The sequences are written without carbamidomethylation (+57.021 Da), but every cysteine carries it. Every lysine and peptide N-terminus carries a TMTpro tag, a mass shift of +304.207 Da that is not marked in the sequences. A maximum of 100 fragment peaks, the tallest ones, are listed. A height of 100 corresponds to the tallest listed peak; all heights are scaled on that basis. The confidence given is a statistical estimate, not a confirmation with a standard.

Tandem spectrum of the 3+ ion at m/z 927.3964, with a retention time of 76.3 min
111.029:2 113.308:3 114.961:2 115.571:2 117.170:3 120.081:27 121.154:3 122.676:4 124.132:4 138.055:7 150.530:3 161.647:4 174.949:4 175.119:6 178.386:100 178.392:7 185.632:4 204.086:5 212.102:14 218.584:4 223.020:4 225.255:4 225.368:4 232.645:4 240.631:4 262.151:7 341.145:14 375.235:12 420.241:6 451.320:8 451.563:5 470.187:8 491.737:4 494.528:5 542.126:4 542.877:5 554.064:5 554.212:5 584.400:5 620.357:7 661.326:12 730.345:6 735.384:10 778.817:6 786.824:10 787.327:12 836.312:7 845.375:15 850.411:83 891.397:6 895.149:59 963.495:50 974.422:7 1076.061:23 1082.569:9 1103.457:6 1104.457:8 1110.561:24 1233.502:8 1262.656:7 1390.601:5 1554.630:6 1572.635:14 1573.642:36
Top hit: DSLDDLFPNEEEEDS(+79.97)GNDLSR
Reliability: secure
Precursor mass error: +0.1 ppm; Matched intensity: 47%; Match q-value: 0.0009; Protein's organism: Mus musculus; Neutral mass: 2779.167 Da; Order not fixed by the main ion series: S2-L3, P8-S15, G16-D18
What each peak is:
m/z 120.08: immonium F
m/z 175.12: y1
m/z 262.15: y2
m/z 341.15: int(PNE)
m/z 375.24: y3
m/z 420.24: b1
m/z 470.19: int(PNEE)
m/z 620.36: b3
m/z 661.33: y6
m/z 730.35: y7-H3PO4
m/z 735.38: b4
m/z 786.82: y14-H3PO4(2+)
m/z 787.33: y14-H3PO4(2+) isotope
m/z 845.38: y8-H3PO4
m/z 850.41: b5
m/z 963.50: b6
m/z 974.42: y9-H3PO4
m/z 1082.57: a7
m/z 1103.46: y10-H3PO4
m/z 1104.46: y10-H3PO4 isotope
m/z 1110.56: b7
m/z 1390.60: precursor(2+)
m/z 1572.64: y14-H3PO4

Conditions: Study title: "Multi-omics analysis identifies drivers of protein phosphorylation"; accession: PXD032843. Sample species: Mus musculus. Digestion was done with trypsin. Precursors were fragmented using HCD.